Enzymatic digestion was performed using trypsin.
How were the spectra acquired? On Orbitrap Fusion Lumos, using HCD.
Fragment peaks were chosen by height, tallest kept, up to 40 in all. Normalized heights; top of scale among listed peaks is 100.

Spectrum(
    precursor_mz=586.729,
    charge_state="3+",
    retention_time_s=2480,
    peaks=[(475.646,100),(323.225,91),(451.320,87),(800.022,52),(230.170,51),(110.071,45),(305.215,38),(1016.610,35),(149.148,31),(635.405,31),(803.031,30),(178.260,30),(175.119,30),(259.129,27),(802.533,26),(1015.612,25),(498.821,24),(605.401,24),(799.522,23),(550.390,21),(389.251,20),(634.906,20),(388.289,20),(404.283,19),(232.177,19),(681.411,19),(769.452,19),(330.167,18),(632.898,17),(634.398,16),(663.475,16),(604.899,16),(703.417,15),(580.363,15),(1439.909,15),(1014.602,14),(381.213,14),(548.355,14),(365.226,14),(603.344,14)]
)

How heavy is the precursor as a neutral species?
The value is 1757.165 Da, the product of (m/z − 1.00728) and 3.

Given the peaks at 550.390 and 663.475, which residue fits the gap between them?
They sit 113.085 apart, and that matches leucine or isoleucine (L/I) (residue mass 113.084).

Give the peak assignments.
451.320 y1, 550.390 y2, 663.475 y3, 498.821 b4++, 548.355 b5++, 604.899 b6++, 305.215 cleaved tag

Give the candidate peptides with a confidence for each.
[TMTpro]-K[TMTpro]SATVLVK[TMTpro]
Posterior probability: 99%

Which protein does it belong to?
Titin (Ttn, A2ASS6), residues 31315 to 31322.